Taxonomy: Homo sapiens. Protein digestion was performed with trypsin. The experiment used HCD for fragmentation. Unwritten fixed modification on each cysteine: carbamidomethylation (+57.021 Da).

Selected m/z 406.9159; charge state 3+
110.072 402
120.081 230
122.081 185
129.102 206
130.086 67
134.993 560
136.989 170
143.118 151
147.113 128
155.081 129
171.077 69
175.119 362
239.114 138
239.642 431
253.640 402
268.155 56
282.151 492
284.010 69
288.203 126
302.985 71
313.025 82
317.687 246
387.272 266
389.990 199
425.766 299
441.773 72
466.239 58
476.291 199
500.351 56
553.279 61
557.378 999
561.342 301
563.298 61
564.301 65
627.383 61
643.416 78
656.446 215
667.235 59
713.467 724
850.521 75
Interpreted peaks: 175.119 [y1], 288.203 [y2], 387.272 [y3], 500.351 [y4], 557.378 [y5], 656.446 [y6], 713.467 [y7], 850.521 [y8], 425.766 [y8++], 476.291 [y9++], 561.342 [y11++], 155.081 [b2], 253.640 [b5++], 563.298 [b6], 282.151 [b6++], 239.114 [TH internal], 110.072 [immonium H]
Call: PGITHGVGLVLR
Posterior probability: 99%
Close rivals: none close
Formula: C55H95N17O14; Mass error: +1.2 ppm; Matched intensity: 61%; Taxon: Homo sapiens; Measured neutral mass: 1217.726 Da; Residues the ladder does not order: none